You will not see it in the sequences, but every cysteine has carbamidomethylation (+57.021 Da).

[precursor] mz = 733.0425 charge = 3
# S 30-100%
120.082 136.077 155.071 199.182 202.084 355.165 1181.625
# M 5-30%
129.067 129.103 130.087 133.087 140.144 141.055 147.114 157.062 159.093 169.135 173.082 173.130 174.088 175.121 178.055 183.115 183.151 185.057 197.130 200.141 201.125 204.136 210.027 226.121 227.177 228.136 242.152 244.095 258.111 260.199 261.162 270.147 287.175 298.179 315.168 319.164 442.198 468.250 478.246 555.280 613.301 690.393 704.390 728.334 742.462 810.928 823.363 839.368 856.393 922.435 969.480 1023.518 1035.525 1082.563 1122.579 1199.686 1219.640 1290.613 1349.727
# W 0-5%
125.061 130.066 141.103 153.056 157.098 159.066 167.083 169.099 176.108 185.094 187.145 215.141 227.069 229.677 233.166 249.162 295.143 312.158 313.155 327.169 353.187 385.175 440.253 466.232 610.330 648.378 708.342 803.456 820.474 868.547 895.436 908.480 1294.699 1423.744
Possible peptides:
- SNIFSPQELPGSHVTEDVLK (90%)
Formula: C97H153N25O33
Precursor error: -0.3 ppm
Explained intensity: 40%
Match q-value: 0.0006
Protein: Centrosome-associated protein ALMS1 (ALMS1, Q8TCU4)
Residues: 2101-2120
Taxon: Homo sapiens
Measured neutral mass: 2196.106 Da
Fragment matches:
y1 +K	147.114
y2 +L	260.199
y6	704.390
y7 +V	803.456
y11	1181.625
y12 +L	1294.699
y13 +E	1423.744
b2 +SN	202.084
b3 +I	315.168
b18(2+)	969.480
y1-18	129.103
y1-17	130.087
b2-17	185.057
a2	174.088
a3	287.175
int(SPQ-18)	295.143
int(SPQ)	313.155
int(PQE)	355.165
int(SPQE)	442.198
int(PQEL)	468.250
int(PGSHV)	478.246
imm(F)	120.082

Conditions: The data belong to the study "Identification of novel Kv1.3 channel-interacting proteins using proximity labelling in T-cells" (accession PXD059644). Organism of origin: Homo sapiens. Sample details: strain: Jurkat clone E6-1; material: cells; medium: RPMI-1640 with 10% FBS. The digesting enzyme was trypsin. Instrument used: Q Exactive. Where isotope peaks gave a fragment's charge, it was converted to its singly charged m/z.